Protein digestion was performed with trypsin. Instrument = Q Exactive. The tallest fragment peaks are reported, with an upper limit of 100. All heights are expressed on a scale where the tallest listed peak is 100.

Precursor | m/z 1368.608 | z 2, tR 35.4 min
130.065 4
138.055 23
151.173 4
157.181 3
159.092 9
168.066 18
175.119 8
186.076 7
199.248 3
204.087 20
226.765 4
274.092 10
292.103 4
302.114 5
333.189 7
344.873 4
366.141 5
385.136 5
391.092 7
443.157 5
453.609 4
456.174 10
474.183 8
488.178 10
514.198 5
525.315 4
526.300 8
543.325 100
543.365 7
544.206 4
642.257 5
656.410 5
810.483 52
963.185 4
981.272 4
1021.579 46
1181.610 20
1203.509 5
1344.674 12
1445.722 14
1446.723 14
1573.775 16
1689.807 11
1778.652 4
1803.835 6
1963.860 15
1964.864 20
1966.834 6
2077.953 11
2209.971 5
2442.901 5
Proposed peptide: WDGETAIC(+57.02)DDGATYC(+57.02)PNPGIPLGTR (prob. 0.99)
Chemical formula: C116H174N32O41S2 | Monoisotopic mass: 2735.1956 Da | Matched intensity: 64% | Bond coverage: 14 of 24 | Measured neutral mass: 2735.201 Da | Order not shown by the fragments: W1-D2, G3-E4, T5-I7, G11-A12, P16-N17, P18-G19, P21-L22, G23-T24
Peak annotations:
159.092 → imm W
175.119 → y1+
302.114 → b2+
333.189 → y3+
391.092 → C(+57.02)DD internal
488.178 → b4+
525.315 → y5-H2O+
526.300 → y5-NH3+
543.325 → y5+
642.257 → b6-H2O+
656.410 → y6+
810.483 → y8+
1021.579 → y10+
1181.610 → y11+
1344.674 → y12+
1445.722 → y13+
1446.723 → y13+ isotope
1573.775 → y15+
1803.835 → y17+
1963.860 → y18+
1964.864 → y18+ isotope